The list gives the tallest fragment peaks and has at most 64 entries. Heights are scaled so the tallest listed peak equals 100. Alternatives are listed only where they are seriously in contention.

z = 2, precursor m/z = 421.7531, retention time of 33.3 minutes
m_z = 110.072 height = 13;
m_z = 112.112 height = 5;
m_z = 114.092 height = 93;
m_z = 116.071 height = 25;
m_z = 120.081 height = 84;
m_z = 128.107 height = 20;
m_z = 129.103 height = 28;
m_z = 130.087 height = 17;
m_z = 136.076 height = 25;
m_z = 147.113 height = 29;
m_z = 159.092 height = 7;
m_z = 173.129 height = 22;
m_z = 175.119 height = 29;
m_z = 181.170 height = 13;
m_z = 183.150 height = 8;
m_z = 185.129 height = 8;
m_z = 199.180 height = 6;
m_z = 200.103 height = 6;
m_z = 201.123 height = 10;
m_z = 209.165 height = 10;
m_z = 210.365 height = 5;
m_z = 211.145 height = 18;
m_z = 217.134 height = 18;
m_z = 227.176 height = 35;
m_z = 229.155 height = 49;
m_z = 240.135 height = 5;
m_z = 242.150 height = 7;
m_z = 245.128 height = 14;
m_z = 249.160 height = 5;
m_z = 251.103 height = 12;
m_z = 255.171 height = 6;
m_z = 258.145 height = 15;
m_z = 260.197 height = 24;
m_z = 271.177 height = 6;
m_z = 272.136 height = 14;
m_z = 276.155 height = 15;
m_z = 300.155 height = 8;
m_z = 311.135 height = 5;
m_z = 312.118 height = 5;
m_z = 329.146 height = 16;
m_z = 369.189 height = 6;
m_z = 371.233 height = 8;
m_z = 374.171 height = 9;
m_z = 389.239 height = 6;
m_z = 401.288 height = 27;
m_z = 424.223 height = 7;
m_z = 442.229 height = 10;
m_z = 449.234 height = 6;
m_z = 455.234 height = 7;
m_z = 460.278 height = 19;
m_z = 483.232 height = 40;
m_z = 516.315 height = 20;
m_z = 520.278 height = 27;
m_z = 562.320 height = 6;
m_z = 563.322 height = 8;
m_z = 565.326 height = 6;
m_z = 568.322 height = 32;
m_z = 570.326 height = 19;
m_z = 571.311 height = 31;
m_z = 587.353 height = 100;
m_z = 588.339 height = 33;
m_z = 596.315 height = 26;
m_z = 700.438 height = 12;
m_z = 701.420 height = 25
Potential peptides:
* [Acetyl]-VLQAELK (confidence 0.85)
Matched intensity: 33%
Bond coverage: 6 of 6
Protein match: Acetyl-CoA carboxylase 1 (ACACA, Q13085)
Precursor neutral mass: 841.492 Da
Peak identities: 114.092 is a_1, 129.103 is y_1-18, 130.087 is y_1-17, 147.113 is y_1, 227.176 is a_2, 255.171 is b_2, 260.197 is y_2, 311.135 is internal QAE-18, 329.146 is internal QAE, 371.233 is y_3-18, 389.239 is y_3, 442.229 is internal LQAE, 460.278 is y_4, 570.326 is y_5-18, 571.311 is y_5-17, 588.339 is y_5, 701.420 is y_6

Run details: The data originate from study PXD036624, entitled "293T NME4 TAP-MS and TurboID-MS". Sample source (organism): Homo sapiens. Recorded for this sample: strain: HEK293T; material: cells; treatment: bait: NME4. Proteolysis was carried out with trypsin. Instrument = Q Exactive HF; fragmentation = HCD.